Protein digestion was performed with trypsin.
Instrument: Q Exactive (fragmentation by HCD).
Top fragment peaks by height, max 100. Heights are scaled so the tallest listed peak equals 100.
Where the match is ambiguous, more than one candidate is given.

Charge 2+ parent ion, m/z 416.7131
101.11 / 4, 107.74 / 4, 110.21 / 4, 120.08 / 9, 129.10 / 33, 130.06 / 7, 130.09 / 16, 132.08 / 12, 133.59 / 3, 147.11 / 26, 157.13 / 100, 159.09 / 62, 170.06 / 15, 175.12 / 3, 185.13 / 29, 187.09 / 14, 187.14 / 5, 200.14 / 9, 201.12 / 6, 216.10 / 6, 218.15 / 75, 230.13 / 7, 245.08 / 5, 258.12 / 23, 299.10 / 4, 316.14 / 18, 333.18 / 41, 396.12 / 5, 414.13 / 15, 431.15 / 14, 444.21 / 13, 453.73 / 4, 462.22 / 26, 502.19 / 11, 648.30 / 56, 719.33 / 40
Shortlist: {"LAWEDAK": 0.99}
Modifications: none; Molecular formula: C38H57N9O12; Explained intensity: 85%; Backbone bonds with an ion: 6 of 6; Order not shown by the fragments: none
Matched peaks:
147.11,y1+
218.15,y2+
333.18,y3+
462.22,y4+
648.30,y5+
719.33,y6+
185.13,b2+
129.10,y1-H2O+
130.09,y1-NH3+
200.14,y2-H2O+
201.12,y2-NH3+
444.21,y4-H2O+
316.14,y5-NH3++
157.13,a2+
230.13,internal-AW-CO
245.08,internal-ED
258.12,internal-AW
431.15,internal-WED
502.19,internal-AWED
101.11,Imm-K
159.09,Imm-W